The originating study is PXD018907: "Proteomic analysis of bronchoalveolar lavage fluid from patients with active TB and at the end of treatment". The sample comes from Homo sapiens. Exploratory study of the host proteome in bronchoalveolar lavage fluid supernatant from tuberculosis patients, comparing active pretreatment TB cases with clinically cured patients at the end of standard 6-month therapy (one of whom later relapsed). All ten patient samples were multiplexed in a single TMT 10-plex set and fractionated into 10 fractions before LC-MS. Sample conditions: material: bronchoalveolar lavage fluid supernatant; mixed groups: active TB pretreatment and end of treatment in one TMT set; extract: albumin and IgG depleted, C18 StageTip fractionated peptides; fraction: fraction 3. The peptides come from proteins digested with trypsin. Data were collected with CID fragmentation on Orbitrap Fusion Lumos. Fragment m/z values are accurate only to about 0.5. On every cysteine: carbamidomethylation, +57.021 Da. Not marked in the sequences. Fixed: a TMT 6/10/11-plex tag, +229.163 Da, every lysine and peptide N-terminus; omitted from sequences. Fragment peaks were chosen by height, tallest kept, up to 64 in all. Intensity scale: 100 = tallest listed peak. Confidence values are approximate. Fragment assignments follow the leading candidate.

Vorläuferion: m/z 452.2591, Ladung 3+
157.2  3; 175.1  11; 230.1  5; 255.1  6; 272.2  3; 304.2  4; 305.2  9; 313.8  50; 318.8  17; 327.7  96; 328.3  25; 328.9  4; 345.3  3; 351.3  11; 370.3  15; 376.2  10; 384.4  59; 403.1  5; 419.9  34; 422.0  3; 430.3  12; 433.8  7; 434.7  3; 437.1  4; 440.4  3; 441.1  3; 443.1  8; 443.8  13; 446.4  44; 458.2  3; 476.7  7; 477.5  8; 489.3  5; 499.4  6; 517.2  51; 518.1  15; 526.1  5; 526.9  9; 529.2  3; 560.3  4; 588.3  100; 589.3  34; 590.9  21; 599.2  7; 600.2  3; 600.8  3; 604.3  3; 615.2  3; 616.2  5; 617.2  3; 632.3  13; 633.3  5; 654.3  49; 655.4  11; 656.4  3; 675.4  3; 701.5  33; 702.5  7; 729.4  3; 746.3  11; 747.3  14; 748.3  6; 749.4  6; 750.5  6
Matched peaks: y(1) +R at 175.1 | y(2) +E at 304.2 | y(3) +V at 403.1 | y(4) +N at 517.2 | y(5) +A at 588.3 | y(6) +I at 701.5 | y(6)^2+ at 351.3 | b(2) +LS at 430.3 | b(4) +SH at 654.3 | b(4)^2+ at 327.7 | b(5)^2+ +I at 384.4 | b(9)^2+ at 590.9 | a(3) at 489.3 | y(7)^2+ or b(6)^2+ at 419.9 | precursor-18^3+ at 446.4 | y(4) isotope at 518.1 | y(5) isotope at 589.3 | b(4) isotope at 655.4 | y(6) isotope at 702.5
Peptide candidates: {"LSSHIANVER": "99%"}
Molecular formula: C55[13C]4H100N17[15N]O18 | Theoretical neutral mass: 1353.7568 Da | Precursor error: -0.9 ppm | Matched intensity: 64% | Bonds covered: 7 of 9 | Measured neutral mass: 1353.755 Da | Specificity: one end was not made by the enzyme | Stretches of unproven order: L1-S2, S3-H4